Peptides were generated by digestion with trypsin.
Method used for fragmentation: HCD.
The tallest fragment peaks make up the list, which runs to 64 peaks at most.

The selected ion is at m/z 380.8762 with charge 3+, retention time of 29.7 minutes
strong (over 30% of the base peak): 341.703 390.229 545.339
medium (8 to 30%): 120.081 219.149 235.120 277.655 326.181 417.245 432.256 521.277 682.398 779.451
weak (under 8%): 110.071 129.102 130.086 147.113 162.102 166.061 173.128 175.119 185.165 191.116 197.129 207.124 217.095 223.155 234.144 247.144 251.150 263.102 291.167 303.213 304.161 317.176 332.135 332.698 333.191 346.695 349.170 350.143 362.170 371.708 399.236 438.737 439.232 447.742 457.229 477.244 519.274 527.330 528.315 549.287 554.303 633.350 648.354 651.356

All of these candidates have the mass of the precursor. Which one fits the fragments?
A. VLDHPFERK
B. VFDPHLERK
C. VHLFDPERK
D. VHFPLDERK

Choice B, VFDPHLERK. The b and y ion matches total 4 for A, 12 for B, 4 for C and 4 for D.

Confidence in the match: 0.99
Peak annotations:
147.11  y1 +K
303.21  y2 +R
432.26  y3 +E
545.34  y4 +L
682.40  y5 +H
341.70  y5²⁺
779.45  y6 +P
390.23  y6²⁺
447.74  y7²⁺ +D
521.28  y8²⁺ +F
247.14  b2 +VF
362.17  b3 +D
129.10  y1-H2O
130.09  y1-NH3
527.33  y4-H2O
528.32  y4-NH3
332.70  y5-H2O²⁺
333.19  y5-NH3²⁺
438.74  y7-H2O²⁺
439.23  y7-NH3²⁺
219.15  a2
207.12  internal PH-CO
223.16  internal HL-CO
235.12  internal PH
251.15  internal HL
263.10  internal FD
350.14  internal DPH
399.24  internal LER
477.24  internal PHLE
633.35  internal PHLER
110.07  immonium H
120.08  immonium F